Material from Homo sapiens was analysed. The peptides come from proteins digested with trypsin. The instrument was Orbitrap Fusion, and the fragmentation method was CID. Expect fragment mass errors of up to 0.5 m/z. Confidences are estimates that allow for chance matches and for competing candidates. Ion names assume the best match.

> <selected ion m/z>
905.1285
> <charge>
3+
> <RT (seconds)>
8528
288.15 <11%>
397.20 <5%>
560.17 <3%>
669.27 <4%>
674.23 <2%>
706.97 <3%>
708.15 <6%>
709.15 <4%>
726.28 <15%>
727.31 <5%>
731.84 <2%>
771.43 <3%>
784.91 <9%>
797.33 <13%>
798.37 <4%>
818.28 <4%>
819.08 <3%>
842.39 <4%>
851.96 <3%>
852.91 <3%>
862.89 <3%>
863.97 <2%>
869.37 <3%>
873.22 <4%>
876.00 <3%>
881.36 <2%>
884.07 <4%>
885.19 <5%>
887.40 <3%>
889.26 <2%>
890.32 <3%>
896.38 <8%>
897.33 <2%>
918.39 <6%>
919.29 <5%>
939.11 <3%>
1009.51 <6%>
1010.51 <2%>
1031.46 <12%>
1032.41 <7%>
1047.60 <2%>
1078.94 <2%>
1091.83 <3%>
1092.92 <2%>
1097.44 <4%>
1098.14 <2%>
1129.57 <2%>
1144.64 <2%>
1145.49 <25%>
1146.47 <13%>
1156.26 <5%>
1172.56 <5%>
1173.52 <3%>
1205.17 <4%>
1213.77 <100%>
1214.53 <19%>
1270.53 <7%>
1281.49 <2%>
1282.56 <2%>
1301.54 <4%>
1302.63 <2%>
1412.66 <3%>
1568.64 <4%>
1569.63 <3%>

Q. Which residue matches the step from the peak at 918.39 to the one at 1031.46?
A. A gap of 113.07 fits leucine or isoleucine (L/I), residue mass 113.08.

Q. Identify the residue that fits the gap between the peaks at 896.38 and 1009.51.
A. The gap amounts to 113.13; the matching residue is leucine or isoleucine (L/I) at residue mass 113.08.

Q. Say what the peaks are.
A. 288.15: y2 +IR, 669.27: y5 +HED, 726.28: y6 +G, 797.33: y7 +A, 896.38: y8 +V, 1009.51: y9 +L, 1172.56: y10 +Y, 1301.54: y11 +E, 784.91: y14++ +PGL, 918.39: b6, 1031.46: b7 +L, 1145.49: b8 +N, 1412.66: b11 +PGL, 706.97: b11++, 771.43: b12++ +E, 852.91: b13++ +Y, 1156.26: b19++, 1213.77: b20++ +D, 1281.49: b10-H2O, 1282.56: b10-NH3, 798.37: y7 isotope, 897.33: y8 isotope, 1010.51: y9 isotope, 1032.41: b7 isotope, 1146.47: b8 isotope, 1173.52: y10 isotope, 1302.63: y11 isotope

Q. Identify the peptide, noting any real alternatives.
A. (+229.16)-GC(+57.02)TC(+57.02)PILNPGLEYLVAGHEDIR
Match probability: 0.99

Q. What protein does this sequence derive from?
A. Netrin-4 (NTN4, Q9HB63), residues 575 to 596.